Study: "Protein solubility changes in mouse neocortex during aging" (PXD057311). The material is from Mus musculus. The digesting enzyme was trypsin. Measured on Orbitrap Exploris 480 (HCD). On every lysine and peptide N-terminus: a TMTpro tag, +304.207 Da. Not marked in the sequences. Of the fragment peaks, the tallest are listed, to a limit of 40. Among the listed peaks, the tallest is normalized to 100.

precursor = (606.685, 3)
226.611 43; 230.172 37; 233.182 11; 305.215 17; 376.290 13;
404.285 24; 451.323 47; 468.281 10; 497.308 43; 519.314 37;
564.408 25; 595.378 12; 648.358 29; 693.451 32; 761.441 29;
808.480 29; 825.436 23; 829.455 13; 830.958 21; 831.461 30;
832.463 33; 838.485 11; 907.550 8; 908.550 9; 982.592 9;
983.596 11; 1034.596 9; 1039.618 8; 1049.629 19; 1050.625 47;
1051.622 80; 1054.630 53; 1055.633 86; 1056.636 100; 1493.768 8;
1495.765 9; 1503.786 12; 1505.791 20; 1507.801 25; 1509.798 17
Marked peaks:
451.323: y1
595.378: y3
497.308: y6^2
468.281: b1
825.436: b4
305.215: whole tag
Likeliest peptide: YIEDERLSGK
Chance of being right: 0.90
Close rivals: none
Mods: only the fixed ones; Chemical formula: C68[13C]14H134N16[15N]4O25; Calculated monoisotopic mass: 1817.0180 Da; Share of listed intensity explained: 14%; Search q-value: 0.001; Protein: Protein MON2 homolog (Mon2, Q80TL7); Residues: 1620-1629; Precursor neutral mass: 1817.033 Da; Stretches of unproven order: I2-D4, E5-L7, S8-G9